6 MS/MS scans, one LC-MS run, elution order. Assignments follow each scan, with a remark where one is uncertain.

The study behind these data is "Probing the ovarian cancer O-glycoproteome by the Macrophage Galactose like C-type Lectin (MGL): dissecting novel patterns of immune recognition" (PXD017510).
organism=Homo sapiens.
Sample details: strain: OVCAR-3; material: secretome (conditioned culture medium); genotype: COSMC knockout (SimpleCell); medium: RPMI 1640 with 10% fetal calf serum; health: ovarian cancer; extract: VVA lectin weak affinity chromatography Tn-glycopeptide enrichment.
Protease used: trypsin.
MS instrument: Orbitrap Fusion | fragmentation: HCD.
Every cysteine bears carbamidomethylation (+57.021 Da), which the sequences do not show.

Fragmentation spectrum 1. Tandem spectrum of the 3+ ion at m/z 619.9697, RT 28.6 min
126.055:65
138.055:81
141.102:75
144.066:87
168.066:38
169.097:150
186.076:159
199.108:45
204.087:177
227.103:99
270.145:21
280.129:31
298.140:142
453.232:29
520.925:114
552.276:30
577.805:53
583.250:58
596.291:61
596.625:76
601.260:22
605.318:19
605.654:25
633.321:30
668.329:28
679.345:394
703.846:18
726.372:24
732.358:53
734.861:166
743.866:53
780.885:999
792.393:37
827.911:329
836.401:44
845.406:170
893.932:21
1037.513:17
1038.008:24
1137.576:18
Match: unassigned

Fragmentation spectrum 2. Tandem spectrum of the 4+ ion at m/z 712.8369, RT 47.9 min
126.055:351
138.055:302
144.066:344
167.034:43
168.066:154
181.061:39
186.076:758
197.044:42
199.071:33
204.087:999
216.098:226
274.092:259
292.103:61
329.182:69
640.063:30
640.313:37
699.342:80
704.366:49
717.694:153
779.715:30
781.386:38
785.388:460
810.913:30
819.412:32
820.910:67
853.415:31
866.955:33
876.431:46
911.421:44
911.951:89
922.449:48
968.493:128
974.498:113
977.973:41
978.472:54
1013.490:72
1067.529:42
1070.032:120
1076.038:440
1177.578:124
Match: unidentified

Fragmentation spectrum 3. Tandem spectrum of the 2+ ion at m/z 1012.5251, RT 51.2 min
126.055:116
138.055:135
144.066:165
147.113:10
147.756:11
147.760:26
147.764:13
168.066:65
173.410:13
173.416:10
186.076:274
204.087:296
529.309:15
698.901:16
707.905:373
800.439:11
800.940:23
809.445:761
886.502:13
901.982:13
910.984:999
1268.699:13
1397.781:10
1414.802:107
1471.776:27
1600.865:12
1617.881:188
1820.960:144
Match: no confident match

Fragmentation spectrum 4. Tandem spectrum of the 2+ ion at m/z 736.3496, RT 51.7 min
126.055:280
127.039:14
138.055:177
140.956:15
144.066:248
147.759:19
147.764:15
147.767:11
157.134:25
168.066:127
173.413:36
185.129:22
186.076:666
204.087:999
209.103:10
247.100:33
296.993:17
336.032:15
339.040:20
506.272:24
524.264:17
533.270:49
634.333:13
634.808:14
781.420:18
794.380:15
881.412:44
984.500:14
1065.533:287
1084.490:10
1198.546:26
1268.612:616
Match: none found

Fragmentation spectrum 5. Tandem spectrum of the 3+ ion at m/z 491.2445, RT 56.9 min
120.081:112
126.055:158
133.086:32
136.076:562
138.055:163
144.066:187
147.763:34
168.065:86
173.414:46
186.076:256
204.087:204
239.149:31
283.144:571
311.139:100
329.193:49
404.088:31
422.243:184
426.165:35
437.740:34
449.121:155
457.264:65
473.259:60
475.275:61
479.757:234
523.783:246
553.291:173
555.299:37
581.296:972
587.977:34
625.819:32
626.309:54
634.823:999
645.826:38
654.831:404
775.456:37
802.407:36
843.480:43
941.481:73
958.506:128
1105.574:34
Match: YFDTAVSRPGR with O-linked sugar of composition HexNAc1 (+203.079 Da); the site is not settled
Probability: 90%
Peak labels: 120.08 (immonium F) | 136.08 (immonium Y) | 138.06 (oxonium HexNAc fragment) | 144.07 (oxonium HexNAc fragment) | 168.07 (oxonium HexNAc-2H2O) | 186.08 (oxonium HexNAc-H2O) | 204.09 (oxonium HexNAc) | 283.14 (a(2)) | 311.14 (b(2)) | 329.19 (y(3)) | 422.24 (y(8)^2) | 426.17 (b(3)) | 479.76 (y(9)^2) | 553.29 (y(10)^2) | 555.30 (y(5)-NH3) | 634.82 (Y0^2) | 843.48 (y(8)) | 941.48 (y(9)-NH3) | 958.51 (y(9)) | 1105.57 (y(10))

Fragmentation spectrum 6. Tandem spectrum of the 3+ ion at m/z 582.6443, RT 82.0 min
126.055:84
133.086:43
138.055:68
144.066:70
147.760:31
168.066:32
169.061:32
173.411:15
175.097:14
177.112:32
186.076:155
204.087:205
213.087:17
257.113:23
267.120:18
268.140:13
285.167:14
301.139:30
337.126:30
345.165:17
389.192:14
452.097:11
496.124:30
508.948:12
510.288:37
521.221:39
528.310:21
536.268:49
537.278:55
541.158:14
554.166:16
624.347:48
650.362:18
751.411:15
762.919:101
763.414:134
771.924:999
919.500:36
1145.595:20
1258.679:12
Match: QRLPEPATLGFSAR plus O-linked sugar of composition HexNAc1 (+203.079 Da), site not determined
Probability: 90%
Peak labels: 138.06 (oxonium HexNAc fragment) | 144.07 (oxonium HexNAc fragment) | 168.07 (oxonium HexNAc-2H2O) | 186.08 (oxonium HexNAc-H2O) | 204.09 (oxonium HexNAc) | 268.14 (b(2)-NH3) | 285.17 (b(2)) | 537.28 (y(5)) | 624.35 (b(5)) | 650.36 (y(6)) | 751.41 (y(7)) | 771.92 (Y0^2) | 919.50 (y(9)) | 1145.60 (y(11)) | 1258.68 (y(12))